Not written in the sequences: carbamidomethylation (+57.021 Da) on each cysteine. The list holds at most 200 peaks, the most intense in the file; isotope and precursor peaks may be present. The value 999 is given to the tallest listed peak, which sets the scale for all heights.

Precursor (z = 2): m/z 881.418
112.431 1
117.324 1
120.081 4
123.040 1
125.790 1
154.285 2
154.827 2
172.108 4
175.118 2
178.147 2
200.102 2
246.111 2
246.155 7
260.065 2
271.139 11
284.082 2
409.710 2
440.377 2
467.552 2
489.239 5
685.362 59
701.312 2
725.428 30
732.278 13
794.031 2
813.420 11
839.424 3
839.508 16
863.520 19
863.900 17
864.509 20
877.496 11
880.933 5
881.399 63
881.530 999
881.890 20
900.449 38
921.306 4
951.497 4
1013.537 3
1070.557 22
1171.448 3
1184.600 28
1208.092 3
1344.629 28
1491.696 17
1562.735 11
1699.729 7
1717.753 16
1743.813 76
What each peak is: 175.118 = y1 | 246.155 = y2 | 489.239 = y4 | 685.362 = y6 | 813.420 = y7 | 900.449 = y8 | 1013.537 = y9 | 1070.557 = y10 | 1184.600 = y11 | 1344.629 = y12 | 1491.696 = y13 | 1562.735 = y14 | 200.102 = b2 | 271.139 = b3 | 732.278 = b7-NH3 | 172.108 = a2 | 120.081 = imm(F)
Interpretation: QAAFCNGLSQPVQDAR
Estimated probability: 99%
Theoretical neutral mass: 1760.8264 Da | Bonds covered: 12 of 15 | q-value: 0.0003 | Source protein: Programmed cell death protein 1 (Pdcd1, Q02242) | Taxon: Mus musculus | Measured neutral mass: 1760.821 Da

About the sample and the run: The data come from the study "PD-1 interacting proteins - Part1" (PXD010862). Source species: Mus musculus. Sample details: material: CD4+ effector T cells; extract: Strep-Tactin affinity purification of PD-1 complexes. Proteins were proteolysed with trypsin. Spectrometer: Orbitrap Fusion Lumos. These are deconvoluted peaks, so an ion of higher charge, the precursor included, can appear at its 1+ m/z.